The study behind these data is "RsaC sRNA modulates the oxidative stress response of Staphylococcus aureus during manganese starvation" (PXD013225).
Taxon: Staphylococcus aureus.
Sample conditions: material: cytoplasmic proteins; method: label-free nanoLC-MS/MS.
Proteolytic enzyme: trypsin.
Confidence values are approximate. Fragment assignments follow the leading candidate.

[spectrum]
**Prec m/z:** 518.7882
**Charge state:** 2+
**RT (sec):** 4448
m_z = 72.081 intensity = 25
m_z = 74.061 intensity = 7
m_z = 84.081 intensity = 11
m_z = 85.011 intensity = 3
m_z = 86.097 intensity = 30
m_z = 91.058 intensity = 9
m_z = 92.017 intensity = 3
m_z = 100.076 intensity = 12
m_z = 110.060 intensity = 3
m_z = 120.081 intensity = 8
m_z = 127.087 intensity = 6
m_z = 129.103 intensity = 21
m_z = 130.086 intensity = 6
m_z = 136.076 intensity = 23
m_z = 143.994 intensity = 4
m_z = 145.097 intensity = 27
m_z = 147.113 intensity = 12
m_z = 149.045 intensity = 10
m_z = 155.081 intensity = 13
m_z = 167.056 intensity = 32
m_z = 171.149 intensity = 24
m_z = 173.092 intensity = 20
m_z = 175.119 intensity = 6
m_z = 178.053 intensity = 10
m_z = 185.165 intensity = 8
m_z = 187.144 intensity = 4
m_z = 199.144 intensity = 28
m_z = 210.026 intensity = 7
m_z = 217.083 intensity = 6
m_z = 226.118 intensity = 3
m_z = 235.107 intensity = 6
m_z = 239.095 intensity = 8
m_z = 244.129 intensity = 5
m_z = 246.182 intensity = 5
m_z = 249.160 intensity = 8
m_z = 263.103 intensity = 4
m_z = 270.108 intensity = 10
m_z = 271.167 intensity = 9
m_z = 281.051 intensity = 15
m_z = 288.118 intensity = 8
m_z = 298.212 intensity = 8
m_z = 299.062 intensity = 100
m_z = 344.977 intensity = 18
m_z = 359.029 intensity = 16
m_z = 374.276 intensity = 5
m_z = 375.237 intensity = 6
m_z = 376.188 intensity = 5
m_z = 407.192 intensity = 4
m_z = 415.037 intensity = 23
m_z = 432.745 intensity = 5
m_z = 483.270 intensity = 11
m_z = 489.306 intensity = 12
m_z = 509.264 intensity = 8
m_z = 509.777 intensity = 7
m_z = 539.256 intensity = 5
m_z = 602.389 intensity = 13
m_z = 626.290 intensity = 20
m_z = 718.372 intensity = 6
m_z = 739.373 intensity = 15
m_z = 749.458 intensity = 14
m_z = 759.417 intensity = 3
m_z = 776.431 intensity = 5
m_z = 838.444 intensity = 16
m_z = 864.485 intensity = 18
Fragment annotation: 147.113 y1; 246.182 y2; 374.276 y3; 489.306 y4; 602.389 y5; 749.458 y6; 375.237 y6^2; 864.485 y7; 432.745 y7^2; 483.270 y8^2; 173.092 b2; 288.118 b3; 129.103 y1-H2O; 130.086 y1-NH3; 155.081 b2-H2O; 270.108 b3-H2O; 145.097 a2; 509.777 parent-H2O^2; 376.188 internal DFI; 72.081 Imm-V; 74.061 Imm-T; 84.081 Imm-K-NH3; 86.097 Imm-L/I; 120.081 Imm-F
ID: ATDFIDKVK (high, 99%)
Chemical formula: C47H77N11O15
Calculated mass: 1035.5601 Da
Precursor mass error: +1.7 ppm
Matched intensity: 37%
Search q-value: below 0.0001
Protein match: UPF0337 protein SAV0840 (SAV0840, Q99VG5)
Residues: 51-59
Order taken from the database: none